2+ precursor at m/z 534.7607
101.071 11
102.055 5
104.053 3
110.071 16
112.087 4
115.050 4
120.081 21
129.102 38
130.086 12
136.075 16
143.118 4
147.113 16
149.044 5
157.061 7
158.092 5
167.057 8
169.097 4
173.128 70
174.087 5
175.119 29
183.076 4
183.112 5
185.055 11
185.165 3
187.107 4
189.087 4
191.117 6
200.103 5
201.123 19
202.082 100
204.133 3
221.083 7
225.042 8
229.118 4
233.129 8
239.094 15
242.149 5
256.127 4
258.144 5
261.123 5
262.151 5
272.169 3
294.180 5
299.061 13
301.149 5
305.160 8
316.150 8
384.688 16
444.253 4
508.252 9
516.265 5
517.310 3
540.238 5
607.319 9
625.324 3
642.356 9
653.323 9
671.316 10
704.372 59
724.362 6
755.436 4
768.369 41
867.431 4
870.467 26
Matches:
1) SNVPYVM(+15.99)SR 99%
Mods: oxidation on M7
Elemental formula: C45H73N13O15S
Calculated mass: 1067.5070 Da
Error: -0.1 ppm
Bond coverage: 6 of 8
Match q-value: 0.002
Protein: Acetyl-CoA acetyltransferase, mitochondrial (Acat1, Q8QZT1)
Position in protein: 154-162
Taxon: Mus musculus
Observed mass: 1067.507 Da
Peptide ends: one end was not made by the enzyme
What each peak is: {"y1 +R": 175.12, "y2 +S": 262.15, "y4 +VM(+15.99)": 508.25, "y5 +Y": 671.32, "y6 +P": 768.37, "y6 2+": 384.69, "y7 +V": 867.43, "b2 +SN": 202.08, "b3 +V": 301.15, "y1-NH3": 158.09, "y4-CH4SO": 444.25, "y5-CH4SO": 607.32, "y6-CH4SO": 704.37, "b2-NH3": 185.06, "a2": 174.09, "M immonium": 104.05, "R-NH3 immonium": 112.09, "Y immonium": 136.08}

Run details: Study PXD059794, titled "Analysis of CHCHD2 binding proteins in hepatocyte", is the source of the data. The analysed material came from Mus musculus. The peptides result from digestion with trypsin. These spectra were measured on Q Exactive HF.